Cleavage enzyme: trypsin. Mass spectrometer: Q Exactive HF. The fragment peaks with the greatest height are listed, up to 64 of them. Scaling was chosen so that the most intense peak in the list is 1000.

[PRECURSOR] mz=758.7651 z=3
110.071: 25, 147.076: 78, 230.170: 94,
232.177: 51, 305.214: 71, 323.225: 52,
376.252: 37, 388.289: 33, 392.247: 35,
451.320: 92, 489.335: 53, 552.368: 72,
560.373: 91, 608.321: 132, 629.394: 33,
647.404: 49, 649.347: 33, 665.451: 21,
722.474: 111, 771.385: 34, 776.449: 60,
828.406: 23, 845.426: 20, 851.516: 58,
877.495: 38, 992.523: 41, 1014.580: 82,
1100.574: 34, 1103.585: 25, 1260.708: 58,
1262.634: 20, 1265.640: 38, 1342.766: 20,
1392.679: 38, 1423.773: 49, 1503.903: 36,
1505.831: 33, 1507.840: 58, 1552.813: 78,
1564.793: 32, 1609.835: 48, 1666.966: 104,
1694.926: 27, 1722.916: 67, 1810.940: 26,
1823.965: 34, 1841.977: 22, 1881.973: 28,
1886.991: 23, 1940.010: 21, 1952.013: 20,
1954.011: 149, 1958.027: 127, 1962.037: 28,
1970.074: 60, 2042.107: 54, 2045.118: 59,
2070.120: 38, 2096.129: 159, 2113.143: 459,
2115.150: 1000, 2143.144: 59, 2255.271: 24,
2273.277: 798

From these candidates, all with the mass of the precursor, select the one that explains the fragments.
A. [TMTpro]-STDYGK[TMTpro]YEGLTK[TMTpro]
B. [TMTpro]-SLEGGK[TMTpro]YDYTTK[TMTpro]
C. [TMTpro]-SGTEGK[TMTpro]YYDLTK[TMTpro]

A
Per candidate, the matched b and y ions number 18 for A, 5 for B and 7 for C.

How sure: very high, 99%
Annotated peaks: 305.21 -> intact tag, 392.25 -> b1, 451.32 -> y1, 552.37 -> y2, 608.32 -> b3, 665.45 -> y3, 722.47 -> y4, 771.39 -> b4, 828.41 -> b5, 851.52 -> y5, 1014.58 -> y6, 1260.71 -> b6, 1423.77 -> b7, 1503.90 -> y8, 1552.81 -> b8, 1609.84 -> b9, 1666.97 -> y9, 1694.93 -> a10, 1722.92 -> b10, 1823.97 -> b11